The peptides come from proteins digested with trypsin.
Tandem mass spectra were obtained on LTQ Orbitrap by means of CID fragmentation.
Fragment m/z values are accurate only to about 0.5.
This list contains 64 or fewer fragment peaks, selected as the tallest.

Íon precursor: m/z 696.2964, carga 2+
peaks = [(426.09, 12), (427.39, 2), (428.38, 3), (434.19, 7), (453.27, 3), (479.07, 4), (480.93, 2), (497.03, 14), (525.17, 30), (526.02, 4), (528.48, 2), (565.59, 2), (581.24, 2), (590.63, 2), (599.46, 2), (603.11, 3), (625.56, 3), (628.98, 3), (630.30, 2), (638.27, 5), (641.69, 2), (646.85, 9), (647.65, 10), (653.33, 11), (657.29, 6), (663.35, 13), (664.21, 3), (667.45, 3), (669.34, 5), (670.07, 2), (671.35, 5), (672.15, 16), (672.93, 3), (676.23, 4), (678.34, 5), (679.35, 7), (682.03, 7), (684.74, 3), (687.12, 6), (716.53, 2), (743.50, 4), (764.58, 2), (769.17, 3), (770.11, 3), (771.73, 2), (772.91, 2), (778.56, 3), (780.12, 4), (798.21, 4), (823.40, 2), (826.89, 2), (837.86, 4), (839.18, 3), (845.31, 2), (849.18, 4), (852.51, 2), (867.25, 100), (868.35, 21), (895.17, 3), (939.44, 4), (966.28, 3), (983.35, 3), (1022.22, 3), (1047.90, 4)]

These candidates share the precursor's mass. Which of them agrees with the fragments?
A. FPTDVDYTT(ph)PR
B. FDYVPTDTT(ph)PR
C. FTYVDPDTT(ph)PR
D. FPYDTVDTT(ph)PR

Selected: B, FDYVPTDTT(ph)PR.

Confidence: 98%
Assignments: 426.09 -> b3, 453.27 -> y3, 497.03 -> a4, 525.17 -> b4, 526.02 -> b4 M+1, 647.65 -> parent-98^2+, 669.34 -> y5, 672.15 -> y6-98, 867.25 -> y7, 939.44 -> b8, 966.28 -> y8